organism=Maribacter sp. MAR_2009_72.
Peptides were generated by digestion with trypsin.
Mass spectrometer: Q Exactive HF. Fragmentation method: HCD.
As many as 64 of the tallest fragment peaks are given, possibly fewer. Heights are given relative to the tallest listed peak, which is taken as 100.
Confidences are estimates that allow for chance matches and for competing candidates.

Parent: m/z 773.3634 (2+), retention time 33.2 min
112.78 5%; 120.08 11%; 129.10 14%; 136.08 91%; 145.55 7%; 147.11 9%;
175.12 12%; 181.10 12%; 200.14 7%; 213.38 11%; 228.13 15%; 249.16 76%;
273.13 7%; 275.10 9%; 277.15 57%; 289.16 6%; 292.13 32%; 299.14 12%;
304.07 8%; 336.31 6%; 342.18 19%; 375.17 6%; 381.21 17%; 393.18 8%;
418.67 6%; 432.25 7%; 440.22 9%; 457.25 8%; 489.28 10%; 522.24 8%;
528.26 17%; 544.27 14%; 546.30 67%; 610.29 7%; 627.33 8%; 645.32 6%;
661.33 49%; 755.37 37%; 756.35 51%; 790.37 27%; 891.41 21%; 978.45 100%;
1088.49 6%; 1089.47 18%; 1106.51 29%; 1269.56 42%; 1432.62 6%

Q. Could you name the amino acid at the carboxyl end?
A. Arginine, i.e. R.

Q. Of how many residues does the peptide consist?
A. 13 residues long.

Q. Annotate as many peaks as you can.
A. 175.12 [y1+], 289.16 [y2+], 489.28 [y4+], 546.30 [y5+], 661.33 [y6+], 790.37 [y7+], 891.41 [y8+], 978.45 [y9+], 1106.51 [y10+], 1269.56 [y11+], 1432.62 [y12+], 277.15 [b2+], 440.22 [b3+], 756.35 [b6+], 1088.49 [y10-H2O+], 1089.47 [y10-NH3+], 249.16 [a2+], 200.14 [internal IN-CO], 228.13 [internal IN], 292.13 [internal YQ], 136.08 [immonium Y]

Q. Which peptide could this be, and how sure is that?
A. IYYQSTEN(+0.98)GSINR, firm, 99%

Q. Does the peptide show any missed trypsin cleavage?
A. Zero missed sites.

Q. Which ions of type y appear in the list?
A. y1, y2, y4, y5, y6, y7, y8, y9, y10, y11 and y12.

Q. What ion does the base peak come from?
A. m/z 978.45 is identified as y9+, representing the last 9 residues (STENGSINR), charge 1+.

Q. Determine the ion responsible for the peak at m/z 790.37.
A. The signal at m/z 790.37 corresponds to y7+, namely the last 7 residues (ENGSINR), charge 1+.